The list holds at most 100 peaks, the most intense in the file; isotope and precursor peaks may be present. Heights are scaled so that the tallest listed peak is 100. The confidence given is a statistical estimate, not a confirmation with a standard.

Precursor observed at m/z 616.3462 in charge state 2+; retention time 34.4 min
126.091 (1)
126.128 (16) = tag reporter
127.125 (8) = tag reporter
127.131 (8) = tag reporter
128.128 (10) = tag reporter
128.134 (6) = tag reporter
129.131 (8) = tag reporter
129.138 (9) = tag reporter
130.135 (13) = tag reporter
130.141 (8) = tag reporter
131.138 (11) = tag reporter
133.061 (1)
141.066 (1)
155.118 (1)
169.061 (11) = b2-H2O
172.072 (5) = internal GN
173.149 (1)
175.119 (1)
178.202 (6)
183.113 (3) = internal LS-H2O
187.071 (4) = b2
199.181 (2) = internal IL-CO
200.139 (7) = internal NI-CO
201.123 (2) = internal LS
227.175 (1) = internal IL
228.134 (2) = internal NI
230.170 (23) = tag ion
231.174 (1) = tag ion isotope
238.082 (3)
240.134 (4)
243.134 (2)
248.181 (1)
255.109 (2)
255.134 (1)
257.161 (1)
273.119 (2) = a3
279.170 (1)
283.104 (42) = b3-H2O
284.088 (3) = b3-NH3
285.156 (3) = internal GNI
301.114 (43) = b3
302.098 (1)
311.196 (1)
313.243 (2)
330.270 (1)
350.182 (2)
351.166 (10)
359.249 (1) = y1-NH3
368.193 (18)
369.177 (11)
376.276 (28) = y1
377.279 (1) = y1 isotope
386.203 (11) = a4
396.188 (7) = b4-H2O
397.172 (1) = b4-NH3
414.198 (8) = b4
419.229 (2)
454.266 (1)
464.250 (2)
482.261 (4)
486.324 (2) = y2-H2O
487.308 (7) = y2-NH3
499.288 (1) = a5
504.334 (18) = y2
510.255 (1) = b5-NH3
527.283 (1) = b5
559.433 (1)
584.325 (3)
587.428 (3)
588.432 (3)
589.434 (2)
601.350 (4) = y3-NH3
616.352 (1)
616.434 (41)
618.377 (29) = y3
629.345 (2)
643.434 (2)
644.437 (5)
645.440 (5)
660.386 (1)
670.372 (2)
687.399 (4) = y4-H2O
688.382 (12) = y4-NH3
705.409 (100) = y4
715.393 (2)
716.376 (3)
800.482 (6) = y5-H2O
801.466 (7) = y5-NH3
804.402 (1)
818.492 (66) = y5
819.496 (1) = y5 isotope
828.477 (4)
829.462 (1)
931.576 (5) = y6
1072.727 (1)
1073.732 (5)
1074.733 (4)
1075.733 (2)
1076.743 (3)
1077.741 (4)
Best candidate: EGNILSNQK(tmt)
Conf.: near certain, 99%
Molecular formula: C49[13C]4H91N14[15N]O18 | Mass error: +0.6 ppm | Cleavages seen: 7 of 8 | Taxon: Mus musculus | Measured neutral mass: 1230.678 Da

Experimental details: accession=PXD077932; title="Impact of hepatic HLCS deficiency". Source species: Mus musculus. Experimental condition: run type: fraction series; material: liver; genotype: Hlcs floxed; time: 24 h fasted; tmt mix: eGFP-injected control and iCre-injected Hlcs liver knockout; fraction: 24. The peptides result from digestion with trypsin. For these measurements the instrument was Orbitrap Fusion Lumos and fragmentation was done by HCD.